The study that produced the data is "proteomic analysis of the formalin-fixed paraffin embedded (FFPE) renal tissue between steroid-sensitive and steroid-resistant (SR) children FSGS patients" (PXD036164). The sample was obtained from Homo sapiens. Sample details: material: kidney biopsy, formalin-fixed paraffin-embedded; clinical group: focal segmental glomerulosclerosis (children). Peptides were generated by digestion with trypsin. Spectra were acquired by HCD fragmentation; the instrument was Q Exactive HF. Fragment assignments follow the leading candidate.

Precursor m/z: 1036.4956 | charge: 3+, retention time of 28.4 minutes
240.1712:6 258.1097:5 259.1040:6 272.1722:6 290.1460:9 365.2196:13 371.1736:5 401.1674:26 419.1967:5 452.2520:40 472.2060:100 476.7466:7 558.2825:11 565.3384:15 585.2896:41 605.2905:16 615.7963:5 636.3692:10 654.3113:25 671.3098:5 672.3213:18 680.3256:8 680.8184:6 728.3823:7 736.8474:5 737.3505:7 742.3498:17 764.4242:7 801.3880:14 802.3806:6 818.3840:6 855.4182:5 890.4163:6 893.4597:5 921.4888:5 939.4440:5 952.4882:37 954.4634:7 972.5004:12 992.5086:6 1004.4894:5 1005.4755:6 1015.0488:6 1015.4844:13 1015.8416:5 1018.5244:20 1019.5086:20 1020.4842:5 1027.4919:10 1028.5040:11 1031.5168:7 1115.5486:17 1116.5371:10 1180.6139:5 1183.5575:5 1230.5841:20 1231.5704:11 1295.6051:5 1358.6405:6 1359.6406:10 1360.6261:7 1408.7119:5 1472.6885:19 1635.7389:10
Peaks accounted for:
y2 +DR 290.1460
y5 +SVE 605.2905
y6 +H 742.3498
y8 +PI 952.4882
y8^2 476.7466
y11 +QDY 1358.6405
y13 +YN 1635.7389
b10 1115.5486
b10^2 558.2825
b11 +D 1230.5841
b11^2 615.7963
b12 +E 1359.6406
b12^2 680.3256
b14^2 +LY 818.3840
b16^2 +NQ 939.4440
b20^2 1183.5575
b22^2 +HS 1295.6051
b3-18 371.1736
b9-17 1027.4919
b12-18^2 671.3098
b13-64 1408.7119
b9-17 iso1 1028.5040
Possible peptides:
#1 WTTAPK[+14.0157]PTM[+15.9949]ADELYNQDYPIHSVEDR	0.40
#2 WTTAP[+15.9949]K[+14.0157]PTMADELYNQDYPIHSVEDR	0.20
#3 WTTAPK[+14.0157]P[+15.9949]TMADELYNQDYPIHSVEDR	0.20
Neutral mass: 3106.465 Da